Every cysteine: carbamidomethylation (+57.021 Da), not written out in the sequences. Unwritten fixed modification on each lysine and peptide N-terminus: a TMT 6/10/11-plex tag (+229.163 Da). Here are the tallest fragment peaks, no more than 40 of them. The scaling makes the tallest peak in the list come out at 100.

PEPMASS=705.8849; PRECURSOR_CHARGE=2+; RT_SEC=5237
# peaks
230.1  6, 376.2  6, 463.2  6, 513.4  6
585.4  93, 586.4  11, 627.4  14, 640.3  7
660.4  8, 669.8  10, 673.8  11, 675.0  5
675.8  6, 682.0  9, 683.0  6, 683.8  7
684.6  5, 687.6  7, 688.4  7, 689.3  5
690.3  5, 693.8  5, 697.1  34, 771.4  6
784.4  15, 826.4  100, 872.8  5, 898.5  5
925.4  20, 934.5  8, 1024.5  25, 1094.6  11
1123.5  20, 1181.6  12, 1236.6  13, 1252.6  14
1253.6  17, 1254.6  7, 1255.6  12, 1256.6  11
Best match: SCYADVVVLR - 99%
Mods: only the fixed ones
Formula: C59[13C]4H104N15[15N]O18S
Monoisotopic mass: 1409.7540 Da
Precursor mass error: +0.9 ppm
Intensity explained: 60%
Cleavages seen: 8 of 9
Peptide ends: one end was not made by the enzyme
Order not fixed by the main ion series: A4-D5
Fragment ions: y5 = 585.4, y7 = 771.4, y8 = 934.5, y9 = 1094.6, b3 = 640.3, b5 = 826.4, b6 = 925.4, b7 = 1024.5, b8 = 1123.5, b9 = 1236.6, p-H2O++ = 697.1, y5 iso1 = 586.4

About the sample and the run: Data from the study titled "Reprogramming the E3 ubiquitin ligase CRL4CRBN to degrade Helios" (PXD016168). Organism of origin: Homo sapiens. The sample: run type: fraction series; strain: Jurkat; material: cells; health: T-cell acute lymphoblastic leukemia cell line; time: 4 hours; tmt channels: vehicle (DMSO) x3, ALV1 1 µM, ALV2 1 µM; fraction: 1. The enzyme used for digestion was trypsin. The instrument was Orbitrap Fusion Lumos, and the fragmentation method was CID. The fragment scans are low resolution (about ±0.5 m/z).